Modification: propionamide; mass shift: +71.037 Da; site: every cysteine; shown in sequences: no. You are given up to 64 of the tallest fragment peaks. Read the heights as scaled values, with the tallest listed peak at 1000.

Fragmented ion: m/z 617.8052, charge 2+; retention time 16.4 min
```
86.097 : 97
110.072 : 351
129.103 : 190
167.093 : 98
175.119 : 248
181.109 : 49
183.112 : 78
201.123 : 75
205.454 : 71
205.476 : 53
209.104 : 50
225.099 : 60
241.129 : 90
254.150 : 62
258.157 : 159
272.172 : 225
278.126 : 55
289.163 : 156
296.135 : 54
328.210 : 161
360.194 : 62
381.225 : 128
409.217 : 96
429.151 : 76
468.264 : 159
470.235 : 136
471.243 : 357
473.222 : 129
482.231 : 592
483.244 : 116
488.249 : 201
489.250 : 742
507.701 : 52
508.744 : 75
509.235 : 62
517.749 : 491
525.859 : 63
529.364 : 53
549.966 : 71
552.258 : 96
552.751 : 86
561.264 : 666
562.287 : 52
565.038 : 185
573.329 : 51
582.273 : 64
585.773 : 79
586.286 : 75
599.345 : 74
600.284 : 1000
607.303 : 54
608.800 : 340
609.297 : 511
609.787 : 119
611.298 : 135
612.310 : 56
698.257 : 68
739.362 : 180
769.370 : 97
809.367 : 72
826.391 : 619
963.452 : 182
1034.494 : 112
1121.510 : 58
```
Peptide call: ISAHSQQHNRG [0.99]
PTMs: none | Formula: C49H79N21O17 | Monoisotopic mass: 1233.5963 Da | Error: -0.4 ppm | Bond coverage: 7 of 10 | Protein match: Small ribosomal subunit protein bS6m (MRPS6, P82932) | Species: Homo sapiens | Observed mass: 1233.596 Da | Stretches of unproven order: H8-G11
Fragment assignments: 86.10 -> imm. L/I | 110.07 -> imm. H | 181.11 -> int. AH-CO | 183.11 -> b2-H2O | 201.12 -> b2 | 209.10 -> int. AH | 225.10 -> int. HS | 254.15 -> b3-H2O | 278.13 -> int. SAH-H2O | 296.14 -> int. SAH | 381.23 -> a4 | 409.22 -> b4 | 473.22 -> y8-H2O^2+ | 482.23 -> y8^2+ | 483.24 -> y4 | 508.74 -> y9-H2O^2+ | 509.24 -> y9-NH3^2+ | 517.75 -> y9^2+ | 552.26 -> y10-H2O^2+ | 552.75 -> y10-NH3^2+ | 561.26 -> y10^2+ | 608.80 -> precursor-H2O^2+ | 609.30 -> precursor-NH3^2+ | 611.30 -> y5 | 739.36 -> y6 | 809.37 -> y7-NH3 | 826.39 -> y7 | 963.45 -> y8 | 1034.49 -> y9 | 1121.51 -> y10

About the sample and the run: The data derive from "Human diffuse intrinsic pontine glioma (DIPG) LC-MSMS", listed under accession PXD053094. Sample origin: Homo sapiens. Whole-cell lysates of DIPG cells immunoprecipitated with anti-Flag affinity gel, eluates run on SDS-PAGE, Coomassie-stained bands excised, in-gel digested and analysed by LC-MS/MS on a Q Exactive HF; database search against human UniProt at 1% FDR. Sample details: material: anti-Flag immunoprecipitate from whole-cell lysate; extract: Flag affinity pull-down, SDS-PAGE gel bands. Enzymatic digestion was performed using trypsin. Spectra from Q Exactive HF, fragmentation method HCD.